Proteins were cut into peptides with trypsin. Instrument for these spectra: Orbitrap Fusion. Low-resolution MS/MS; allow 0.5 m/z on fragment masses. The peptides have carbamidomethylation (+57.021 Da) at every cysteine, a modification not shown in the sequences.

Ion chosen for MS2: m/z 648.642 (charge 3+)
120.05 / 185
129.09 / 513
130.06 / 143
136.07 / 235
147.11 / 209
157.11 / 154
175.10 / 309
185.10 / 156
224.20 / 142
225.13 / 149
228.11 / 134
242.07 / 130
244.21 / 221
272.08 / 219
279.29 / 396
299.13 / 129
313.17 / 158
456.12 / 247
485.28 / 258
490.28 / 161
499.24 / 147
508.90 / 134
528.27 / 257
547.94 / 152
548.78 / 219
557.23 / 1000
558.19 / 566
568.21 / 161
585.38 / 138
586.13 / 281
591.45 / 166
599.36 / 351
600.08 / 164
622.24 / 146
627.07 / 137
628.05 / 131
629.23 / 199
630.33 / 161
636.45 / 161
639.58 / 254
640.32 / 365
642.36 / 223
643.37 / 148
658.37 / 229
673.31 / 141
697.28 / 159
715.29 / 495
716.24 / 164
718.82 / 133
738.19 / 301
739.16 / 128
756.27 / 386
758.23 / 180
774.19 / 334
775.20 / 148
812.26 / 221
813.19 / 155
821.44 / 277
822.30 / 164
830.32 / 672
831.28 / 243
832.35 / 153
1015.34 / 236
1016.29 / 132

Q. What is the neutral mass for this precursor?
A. By the relation M = (m/z − 1.00728) × 3, M is 1942.904 Da.

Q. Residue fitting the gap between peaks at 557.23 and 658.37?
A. Taking the difference yields 101.14, in agreement with threonine (T), residue mass 101.05.

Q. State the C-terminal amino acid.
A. That is arginine (R).

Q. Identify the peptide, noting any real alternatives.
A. M[+15.9949]THSLSTPSGVDGTPSTPR (confident)

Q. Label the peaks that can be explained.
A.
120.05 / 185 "a(1)"
129.09 / 513 "?"
130.06 / 143 "?"
136.07 / 235 "?"
147.11 / 209 "?"
157.11 / 154 "?"
175.10 / 309 "y(1)"
185.10 / 156 "?"
224.20 / 142 "?"
225.13 / 149 "?"
228.11 / 134 "?"
242.07 / 130 "?"
244.21 / 221 "?"
272.08 / 219 "y(2)"
279.29 / 396 "y(5)^2"
299.13 / 129 "?"
313.17 / 158 "?"
456.12 / 247 "?"
485.28 / 258 "?"
490.28 / 161 "?"
499.24 / 147 "b(10)-H2O^2"
508.90 / 134 "?"
528.27 / 257 "?"
547.94 / 152 "?"
548.78 / 219 "b(11)-H2O^2"
557.23 / 1000 "y(5)"
558.19 / 566 "?"
568.21 / 161 "b(5)-H2O"
585.38 / 138 "?"
586.13 / 281 "b(5) or y(12)^2"
591.45 / 166 "?"
599.36 / 351 "?"
600.08 / 164 "?"
622.24 / 146 "?"
627.07 / 137 "?"
628.05 / 131 "?"
629.23 / 199 "?"
630.33 / 161 "?"
636.45 / 161 "y(13)^2"
639.58 / 254 "?"
640.32 / 365 "?"
642.36 / 223 "?"
643.37 / 148 "?"
658.37 / 229 "y(6)"
673.31 / 141 "b(6)"
697.28 / 159 "y(7)-H2O"
715.29 / 495 "y(7)"
716.24 / 164 "y(7) isotope"
718.82 / 133 "?"
738.19 / 301 "?"
739.16 / 128 "?"
756.27 / 386 "b(7)-H2O"
758.23 / 180 "?"
774.19 / 334 "b(7)"
775.20 / 148 "b(7) isotope"
812.26 / 221 "?"
813.19 / 155 "?"
821.44 / 277 "?"
822.30 / 164 "?"
830.32 / 672 "y(8)"
831.28 / 243 "y(8) isotope"
832.35 / 153 "?"
1015.34 / 236 "b(10)"
1016.29 / 132 "b(10) isotope"

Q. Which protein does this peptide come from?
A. Moesin/ezrin/radixin homolog 1 (Cdep, A8JQT5, Drosophila melanogaster), residues 44 to 62.

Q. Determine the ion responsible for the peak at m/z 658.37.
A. The peak at m/z 658.37 belongs to y(6), i.e. the last 6 residues (TPSTPR), charge 1+.

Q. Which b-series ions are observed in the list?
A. b6, b7 and b10.